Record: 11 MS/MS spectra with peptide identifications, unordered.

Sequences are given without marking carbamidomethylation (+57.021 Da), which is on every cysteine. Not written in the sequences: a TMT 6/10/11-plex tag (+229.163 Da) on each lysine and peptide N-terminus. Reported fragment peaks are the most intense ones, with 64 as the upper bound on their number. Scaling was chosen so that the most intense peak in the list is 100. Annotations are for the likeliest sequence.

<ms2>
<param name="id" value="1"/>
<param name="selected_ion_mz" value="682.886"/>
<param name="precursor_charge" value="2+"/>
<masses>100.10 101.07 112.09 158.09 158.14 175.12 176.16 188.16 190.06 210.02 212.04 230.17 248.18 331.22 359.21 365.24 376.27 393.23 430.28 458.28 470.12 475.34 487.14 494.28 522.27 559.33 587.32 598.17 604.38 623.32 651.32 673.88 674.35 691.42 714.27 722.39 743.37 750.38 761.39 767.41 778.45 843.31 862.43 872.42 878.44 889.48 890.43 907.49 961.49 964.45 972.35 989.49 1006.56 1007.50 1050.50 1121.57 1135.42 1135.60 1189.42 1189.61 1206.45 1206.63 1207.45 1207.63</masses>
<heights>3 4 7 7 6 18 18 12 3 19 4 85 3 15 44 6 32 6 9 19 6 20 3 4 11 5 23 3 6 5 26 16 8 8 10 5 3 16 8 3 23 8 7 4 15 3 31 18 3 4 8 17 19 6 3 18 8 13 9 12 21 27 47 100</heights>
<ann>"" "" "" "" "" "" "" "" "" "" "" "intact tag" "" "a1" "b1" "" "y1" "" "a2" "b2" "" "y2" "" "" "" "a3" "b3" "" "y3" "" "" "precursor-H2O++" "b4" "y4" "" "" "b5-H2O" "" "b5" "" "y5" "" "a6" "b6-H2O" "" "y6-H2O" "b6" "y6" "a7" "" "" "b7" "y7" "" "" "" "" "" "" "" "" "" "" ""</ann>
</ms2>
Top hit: EVESSEVK (confidence 0.99)
Mods: only the fixed ones | Matched intensity: 46%

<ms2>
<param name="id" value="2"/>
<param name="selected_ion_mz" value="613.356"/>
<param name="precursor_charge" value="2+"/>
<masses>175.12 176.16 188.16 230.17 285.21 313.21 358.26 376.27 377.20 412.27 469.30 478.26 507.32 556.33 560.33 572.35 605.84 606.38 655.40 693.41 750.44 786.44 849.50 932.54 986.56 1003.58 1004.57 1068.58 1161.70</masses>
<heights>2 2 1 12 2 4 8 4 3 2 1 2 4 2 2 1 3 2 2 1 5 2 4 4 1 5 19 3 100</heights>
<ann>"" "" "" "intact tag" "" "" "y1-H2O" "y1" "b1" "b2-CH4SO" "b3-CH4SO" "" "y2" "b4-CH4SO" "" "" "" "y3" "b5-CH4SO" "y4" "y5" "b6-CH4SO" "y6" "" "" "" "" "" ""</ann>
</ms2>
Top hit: M[Oxidation]VGSVMK (confidence 0.90)
Mods: oxidation on M1 | Matched intensity: 25%

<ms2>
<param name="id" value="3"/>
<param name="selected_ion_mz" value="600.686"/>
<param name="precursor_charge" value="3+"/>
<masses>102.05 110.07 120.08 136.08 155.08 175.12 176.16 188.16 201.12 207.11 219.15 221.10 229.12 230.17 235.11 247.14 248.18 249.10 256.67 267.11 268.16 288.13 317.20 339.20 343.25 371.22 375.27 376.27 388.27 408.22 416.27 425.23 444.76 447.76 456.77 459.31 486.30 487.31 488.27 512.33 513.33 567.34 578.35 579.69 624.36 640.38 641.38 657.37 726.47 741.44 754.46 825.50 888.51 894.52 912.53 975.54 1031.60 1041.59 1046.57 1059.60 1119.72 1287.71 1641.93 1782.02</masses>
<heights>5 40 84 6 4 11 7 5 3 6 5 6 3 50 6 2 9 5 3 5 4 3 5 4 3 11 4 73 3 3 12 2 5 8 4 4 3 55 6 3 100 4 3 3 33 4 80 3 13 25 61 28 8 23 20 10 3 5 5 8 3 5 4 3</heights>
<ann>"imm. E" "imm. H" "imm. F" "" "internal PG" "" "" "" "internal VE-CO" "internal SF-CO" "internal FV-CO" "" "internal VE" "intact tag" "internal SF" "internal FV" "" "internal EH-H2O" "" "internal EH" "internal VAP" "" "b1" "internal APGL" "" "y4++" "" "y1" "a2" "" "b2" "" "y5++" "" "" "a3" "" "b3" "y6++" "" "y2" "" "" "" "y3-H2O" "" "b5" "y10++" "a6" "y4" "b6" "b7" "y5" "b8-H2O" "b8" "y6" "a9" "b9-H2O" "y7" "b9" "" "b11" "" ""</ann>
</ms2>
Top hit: SVAPGLASFVEHK (confidence 0.99)
Mods: only the fixed ones | Matched intensity: 89%

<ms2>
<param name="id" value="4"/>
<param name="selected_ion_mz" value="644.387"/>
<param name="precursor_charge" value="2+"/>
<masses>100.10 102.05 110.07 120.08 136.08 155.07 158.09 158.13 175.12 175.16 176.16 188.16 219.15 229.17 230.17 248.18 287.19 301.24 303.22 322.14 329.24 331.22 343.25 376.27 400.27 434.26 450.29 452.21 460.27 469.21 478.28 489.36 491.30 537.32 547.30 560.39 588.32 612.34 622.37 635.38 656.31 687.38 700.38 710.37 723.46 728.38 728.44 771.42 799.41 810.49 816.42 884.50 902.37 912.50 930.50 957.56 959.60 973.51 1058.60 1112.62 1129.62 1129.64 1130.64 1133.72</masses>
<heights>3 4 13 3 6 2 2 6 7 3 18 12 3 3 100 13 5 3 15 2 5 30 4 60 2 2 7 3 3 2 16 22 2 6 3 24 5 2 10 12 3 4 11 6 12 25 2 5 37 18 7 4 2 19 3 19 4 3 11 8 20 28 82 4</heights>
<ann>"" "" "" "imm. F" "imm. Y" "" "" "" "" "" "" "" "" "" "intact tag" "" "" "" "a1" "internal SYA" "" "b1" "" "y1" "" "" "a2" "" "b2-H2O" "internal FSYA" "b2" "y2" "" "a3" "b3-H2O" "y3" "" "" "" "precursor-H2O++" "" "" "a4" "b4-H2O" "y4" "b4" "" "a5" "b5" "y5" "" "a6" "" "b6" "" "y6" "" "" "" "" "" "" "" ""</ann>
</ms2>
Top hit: TFSYAIK (confidence 0.99)
Mods: only the fixed ones | Matched intensity: 60%

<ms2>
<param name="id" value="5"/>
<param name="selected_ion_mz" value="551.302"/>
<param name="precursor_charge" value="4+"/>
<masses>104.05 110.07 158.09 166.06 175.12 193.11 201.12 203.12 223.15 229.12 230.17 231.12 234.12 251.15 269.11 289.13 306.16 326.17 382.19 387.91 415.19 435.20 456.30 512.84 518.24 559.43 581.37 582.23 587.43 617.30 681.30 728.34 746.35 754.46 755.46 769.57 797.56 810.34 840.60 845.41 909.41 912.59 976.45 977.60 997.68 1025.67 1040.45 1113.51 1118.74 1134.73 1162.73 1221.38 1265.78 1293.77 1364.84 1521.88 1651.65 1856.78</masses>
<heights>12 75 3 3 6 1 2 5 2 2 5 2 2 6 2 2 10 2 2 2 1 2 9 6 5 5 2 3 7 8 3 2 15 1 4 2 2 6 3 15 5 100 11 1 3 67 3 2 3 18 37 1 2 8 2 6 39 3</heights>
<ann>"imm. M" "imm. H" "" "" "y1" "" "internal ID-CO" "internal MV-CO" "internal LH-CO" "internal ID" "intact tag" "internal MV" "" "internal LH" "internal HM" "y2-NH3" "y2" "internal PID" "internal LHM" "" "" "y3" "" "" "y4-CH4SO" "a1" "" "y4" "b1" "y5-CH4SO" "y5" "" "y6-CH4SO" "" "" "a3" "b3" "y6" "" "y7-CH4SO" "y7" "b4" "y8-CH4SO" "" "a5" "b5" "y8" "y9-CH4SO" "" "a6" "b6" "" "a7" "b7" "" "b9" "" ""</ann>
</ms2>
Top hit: KPIDLHMVEVM[Oxidation]EMR (confidence 0.99)
Mods: oxidation on M11 | Matched intensity: 84%

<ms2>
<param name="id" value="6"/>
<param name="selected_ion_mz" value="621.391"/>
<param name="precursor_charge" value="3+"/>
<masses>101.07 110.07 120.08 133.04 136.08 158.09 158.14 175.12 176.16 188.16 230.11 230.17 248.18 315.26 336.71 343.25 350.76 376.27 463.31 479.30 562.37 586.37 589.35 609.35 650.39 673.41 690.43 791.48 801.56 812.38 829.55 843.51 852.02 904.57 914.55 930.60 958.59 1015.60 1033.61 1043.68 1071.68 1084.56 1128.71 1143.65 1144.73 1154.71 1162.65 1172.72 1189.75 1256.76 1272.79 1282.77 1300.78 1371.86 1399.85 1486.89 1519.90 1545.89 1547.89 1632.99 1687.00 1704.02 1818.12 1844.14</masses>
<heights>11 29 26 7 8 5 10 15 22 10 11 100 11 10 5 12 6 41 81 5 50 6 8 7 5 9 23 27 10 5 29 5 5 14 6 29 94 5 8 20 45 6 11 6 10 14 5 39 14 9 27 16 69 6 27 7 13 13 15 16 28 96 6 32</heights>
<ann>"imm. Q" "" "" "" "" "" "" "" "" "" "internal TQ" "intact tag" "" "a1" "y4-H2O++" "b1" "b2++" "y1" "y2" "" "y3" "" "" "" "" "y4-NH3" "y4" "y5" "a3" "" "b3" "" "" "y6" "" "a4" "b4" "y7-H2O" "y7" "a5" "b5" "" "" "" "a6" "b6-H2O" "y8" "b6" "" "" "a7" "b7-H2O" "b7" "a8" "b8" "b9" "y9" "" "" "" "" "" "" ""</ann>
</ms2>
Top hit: LKEELTQVSK (confidence 0.99)
Mods: only the fixed ones | Matched intensity: 66%

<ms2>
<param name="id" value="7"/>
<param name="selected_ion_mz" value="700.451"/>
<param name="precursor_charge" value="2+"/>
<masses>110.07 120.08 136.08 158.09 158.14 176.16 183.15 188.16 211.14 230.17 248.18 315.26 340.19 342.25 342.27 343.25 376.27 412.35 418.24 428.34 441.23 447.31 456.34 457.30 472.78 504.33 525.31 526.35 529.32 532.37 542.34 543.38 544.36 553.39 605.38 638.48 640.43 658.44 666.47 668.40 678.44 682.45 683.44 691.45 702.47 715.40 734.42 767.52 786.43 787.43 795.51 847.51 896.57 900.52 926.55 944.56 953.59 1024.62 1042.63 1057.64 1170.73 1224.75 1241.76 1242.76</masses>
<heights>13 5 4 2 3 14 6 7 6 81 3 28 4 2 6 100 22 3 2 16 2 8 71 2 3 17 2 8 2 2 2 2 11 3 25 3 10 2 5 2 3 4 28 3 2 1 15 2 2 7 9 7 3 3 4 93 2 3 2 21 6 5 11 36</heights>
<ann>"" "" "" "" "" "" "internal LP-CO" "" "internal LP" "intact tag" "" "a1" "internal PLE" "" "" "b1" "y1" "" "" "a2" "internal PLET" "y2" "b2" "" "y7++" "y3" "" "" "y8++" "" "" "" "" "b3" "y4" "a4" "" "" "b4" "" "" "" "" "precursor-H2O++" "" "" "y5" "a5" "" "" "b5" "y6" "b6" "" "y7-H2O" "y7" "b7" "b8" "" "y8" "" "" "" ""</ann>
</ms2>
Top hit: LLPLETGAK (confidence 0.99)
Mods: only the fixed ones | Matched intensity: 72%

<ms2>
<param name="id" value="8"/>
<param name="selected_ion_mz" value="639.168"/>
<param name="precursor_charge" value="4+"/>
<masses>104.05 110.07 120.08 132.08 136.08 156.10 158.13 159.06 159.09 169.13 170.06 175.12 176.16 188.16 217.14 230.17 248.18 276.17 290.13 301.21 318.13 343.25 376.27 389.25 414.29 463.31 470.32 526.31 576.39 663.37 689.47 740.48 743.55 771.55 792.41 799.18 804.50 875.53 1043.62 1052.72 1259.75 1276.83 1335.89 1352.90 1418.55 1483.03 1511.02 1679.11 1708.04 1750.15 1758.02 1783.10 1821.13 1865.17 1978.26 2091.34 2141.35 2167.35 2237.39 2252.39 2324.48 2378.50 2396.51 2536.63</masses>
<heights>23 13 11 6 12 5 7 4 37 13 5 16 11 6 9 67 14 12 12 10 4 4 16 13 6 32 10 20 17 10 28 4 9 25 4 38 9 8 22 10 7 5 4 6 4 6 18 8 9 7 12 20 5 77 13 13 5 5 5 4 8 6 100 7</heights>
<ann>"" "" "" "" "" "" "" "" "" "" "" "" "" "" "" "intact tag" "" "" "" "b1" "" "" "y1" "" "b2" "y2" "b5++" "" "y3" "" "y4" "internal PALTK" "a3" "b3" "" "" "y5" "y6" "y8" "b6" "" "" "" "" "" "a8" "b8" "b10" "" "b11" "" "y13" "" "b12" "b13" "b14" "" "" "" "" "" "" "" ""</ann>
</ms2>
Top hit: AIKPALTKPAADLISK (confidence 0.99)
Mods: only the fixed ones | Matched intensity: 46%

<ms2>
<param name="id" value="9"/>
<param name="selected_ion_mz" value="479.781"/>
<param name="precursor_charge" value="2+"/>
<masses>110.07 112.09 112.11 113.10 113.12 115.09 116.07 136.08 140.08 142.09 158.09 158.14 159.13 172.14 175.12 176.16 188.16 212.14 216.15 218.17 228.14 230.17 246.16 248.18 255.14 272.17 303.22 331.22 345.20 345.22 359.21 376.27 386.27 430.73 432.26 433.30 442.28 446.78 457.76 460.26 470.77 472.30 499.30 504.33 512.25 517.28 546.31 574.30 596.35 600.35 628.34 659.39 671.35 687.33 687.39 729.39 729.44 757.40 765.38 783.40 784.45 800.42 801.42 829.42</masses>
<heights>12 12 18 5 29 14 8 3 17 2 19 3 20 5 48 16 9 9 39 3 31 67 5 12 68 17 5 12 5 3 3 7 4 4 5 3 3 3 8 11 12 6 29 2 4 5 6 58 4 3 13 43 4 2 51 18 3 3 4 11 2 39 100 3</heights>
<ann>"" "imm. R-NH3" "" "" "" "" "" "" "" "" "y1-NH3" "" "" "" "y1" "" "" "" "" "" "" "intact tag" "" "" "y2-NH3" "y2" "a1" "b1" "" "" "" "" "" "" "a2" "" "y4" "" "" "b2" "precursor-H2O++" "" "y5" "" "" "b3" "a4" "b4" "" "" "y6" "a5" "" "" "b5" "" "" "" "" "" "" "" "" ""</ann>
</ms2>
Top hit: TEGGLPR (confidence 0.99)
Mods: only the fixed ones | Matched intensity: 49%

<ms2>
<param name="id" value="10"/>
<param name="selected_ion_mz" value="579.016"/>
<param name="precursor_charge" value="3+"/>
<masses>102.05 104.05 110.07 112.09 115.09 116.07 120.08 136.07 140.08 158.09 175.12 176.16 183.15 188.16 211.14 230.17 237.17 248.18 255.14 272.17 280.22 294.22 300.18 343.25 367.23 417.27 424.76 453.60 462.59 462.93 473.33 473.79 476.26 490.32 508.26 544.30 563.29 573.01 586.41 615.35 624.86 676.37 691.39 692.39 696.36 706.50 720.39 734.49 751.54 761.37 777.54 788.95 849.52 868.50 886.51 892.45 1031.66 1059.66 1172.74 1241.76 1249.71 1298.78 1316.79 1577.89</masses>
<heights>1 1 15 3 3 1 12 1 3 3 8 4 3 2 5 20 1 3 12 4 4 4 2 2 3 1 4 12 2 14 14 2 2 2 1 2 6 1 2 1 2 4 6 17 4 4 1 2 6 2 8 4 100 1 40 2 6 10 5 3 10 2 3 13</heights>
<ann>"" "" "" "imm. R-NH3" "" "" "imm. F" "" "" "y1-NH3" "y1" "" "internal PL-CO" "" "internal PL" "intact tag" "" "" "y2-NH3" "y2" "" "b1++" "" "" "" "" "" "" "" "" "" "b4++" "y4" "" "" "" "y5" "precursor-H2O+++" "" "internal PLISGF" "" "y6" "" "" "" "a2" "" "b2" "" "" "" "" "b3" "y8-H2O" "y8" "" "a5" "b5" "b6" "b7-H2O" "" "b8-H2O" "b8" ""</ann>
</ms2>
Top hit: KFDPLISGFPR (confidence 0.99)
Mods: only the fixed ones | Matched intensity: 61%

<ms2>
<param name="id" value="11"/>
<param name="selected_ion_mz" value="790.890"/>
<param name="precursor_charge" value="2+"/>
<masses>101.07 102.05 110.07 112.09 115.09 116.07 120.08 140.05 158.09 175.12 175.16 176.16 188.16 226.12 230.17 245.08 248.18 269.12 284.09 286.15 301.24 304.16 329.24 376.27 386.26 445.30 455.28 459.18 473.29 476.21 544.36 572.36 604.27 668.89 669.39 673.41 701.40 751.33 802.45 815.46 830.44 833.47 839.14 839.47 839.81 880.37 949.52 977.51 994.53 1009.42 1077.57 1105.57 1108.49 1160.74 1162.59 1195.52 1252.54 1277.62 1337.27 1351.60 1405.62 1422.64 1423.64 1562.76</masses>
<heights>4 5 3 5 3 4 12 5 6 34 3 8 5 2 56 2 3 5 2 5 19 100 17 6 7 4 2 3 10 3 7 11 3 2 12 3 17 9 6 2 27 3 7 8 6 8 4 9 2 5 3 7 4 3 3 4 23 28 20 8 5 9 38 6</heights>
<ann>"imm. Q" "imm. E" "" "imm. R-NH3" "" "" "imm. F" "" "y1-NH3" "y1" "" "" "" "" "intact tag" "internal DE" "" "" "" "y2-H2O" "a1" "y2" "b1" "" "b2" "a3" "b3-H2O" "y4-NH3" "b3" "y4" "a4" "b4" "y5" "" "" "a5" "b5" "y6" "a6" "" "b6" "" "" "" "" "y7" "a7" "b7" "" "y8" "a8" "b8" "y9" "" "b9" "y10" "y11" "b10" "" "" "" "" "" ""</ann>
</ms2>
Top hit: VGSVEEFQGDER (confidence 0.99)
Mods: only the fixed ones | Matched intensity: 72%

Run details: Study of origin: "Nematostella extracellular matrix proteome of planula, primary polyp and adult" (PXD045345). Organism of origin: Nematostella vectensis. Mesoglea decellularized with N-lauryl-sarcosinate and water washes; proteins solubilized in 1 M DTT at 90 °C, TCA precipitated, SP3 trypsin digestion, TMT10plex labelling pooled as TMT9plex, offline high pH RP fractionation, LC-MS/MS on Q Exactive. The peptides result from digestion with trypsin. The instrument used was Q Exactive.